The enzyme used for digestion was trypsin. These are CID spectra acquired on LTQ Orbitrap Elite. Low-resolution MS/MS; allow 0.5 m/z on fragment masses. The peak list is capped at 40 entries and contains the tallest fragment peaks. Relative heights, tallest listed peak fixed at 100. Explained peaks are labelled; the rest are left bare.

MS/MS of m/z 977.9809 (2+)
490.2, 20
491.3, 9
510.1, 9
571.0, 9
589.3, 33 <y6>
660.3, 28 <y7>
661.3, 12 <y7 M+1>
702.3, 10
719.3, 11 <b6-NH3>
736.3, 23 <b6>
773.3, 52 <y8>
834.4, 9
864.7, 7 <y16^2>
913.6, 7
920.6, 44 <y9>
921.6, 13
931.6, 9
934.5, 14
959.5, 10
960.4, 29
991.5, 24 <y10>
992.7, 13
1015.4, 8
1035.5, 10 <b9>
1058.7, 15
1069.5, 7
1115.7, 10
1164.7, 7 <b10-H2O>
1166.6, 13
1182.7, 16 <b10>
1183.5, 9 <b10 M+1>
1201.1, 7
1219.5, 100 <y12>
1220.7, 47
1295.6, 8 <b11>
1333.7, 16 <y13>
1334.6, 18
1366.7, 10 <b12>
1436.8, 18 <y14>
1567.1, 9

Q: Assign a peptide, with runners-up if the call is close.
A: LLYECNPMAFLAEQAGGK (confidence 99%)

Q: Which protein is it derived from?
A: Fructose-1,6-bisphosphatase class 1 (fbp, Q8XCF0), residues 272 to 289.

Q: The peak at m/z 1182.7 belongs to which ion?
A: It is b10 at m/z 1182.7: the first 10 residues (LLYECNPMAF), charge 1+.